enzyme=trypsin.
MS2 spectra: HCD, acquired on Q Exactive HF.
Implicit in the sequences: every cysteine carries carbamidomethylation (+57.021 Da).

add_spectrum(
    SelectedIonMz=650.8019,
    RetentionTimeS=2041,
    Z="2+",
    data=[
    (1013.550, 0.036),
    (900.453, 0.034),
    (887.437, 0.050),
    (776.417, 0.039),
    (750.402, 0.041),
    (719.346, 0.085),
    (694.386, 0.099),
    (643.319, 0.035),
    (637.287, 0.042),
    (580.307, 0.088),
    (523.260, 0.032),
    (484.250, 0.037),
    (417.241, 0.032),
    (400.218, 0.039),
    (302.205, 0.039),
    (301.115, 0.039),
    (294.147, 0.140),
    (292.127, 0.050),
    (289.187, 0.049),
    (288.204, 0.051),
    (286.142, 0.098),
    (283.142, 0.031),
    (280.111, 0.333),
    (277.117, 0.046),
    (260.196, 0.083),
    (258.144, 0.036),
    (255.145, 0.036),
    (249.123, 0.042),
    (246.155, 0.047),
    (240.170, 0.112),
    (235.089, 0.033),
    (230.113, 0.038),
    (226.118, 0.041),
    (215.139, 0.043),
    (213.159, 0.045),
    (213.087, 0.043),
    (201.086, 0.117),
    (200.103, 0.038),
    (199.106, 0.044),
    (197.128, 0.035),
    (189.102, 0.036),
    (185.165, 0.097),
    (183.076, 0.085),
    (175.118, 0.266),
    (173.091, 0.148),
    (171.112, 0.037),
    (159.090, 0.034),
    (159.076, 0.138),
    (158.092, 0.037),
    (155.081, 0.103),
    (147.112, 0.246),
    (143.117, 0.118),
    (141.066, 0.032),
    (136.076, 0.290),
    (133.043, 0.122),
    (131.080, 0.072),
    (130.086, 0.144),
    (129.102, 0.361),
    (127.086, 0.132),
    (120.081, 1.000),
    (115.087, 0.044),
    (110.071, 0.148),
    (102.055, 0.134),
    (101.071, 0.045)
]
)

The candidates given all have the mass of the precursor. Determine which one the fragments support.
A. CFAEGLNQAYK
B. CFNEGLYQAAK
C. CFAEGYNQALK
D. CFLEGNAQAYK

B
Series b and y, matched ions: 1 for A, 5 for B, 2 for C and 2 for D.

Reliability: firm, 98%
Fragment ions: F immonium 120.081, y1-H2O 129.102, a2 280.111, Y immonium 136.076, y1 147.112, y1-NH3 130.086, E immonium 102.055, a1 133.043, y5 580.307, y3 289.187, Q immonium 101.071, y7 750.402, int NEG 301.115, y4-NH3 400.218, y4 417.241